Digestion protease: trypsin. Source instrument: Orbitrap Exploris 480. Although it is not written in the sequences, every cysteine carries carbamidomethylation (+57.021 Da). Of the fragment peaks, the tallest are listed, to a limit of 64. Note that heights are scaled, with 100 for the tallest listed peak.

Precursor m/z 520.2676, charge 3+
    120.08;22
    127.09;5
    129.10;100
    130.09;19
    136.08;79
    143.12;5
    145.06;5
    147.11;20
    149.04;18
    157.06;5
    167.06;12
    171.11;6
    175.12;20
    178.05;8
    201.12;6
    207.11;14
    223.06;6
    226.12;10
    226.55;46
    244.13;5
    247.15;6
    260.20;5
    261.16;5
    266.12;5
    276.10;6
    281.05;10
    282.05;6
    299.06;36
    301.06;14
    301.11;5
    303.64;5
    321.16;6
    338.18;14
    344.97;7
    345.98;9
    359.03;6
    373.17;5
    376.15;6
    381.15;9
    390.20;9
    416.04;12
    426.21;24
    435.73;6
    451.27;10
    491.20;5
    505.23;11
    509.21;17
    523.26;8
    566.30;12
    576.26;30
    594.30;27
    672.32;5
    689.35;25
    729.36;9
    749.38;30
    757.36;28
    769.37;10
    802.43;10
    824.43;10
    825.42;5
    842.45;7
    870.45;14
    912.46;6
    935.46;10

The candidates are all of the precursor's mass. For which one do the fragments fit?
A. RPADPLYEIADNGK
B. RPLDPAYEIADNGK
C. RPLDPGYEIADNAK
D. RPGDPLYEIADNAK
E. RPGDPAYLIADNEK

RPGDPAYLIADNEK (E). Matched b and y ion counts: 1 for A, 1 for B, 1 for C, 3 for D and 12 for E.

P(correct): 99%
Annotated peaks: 129.10 -> y1-H2O | 136.08 -> imm. Y | 576.26 -> y5 | 757.36 -> b7 | 594.30 -> b6 | 689.35 -> y6 | 426.21 -> b4 | 147.11 -> y1 | 130.09 -> y1-NH3 | 870.45 -> b8 | 566.30 -> a6 | 505.23 -> y4 | 802.43 -> y7 | 390.20 -> y3 | 523.26 -> b5 | 842.45 -> a8 | 435.73 -> b8(2+) | 301.11 -> internal ADN | 373.17 -> y3-NH3 | 672.32 -> y6-NH3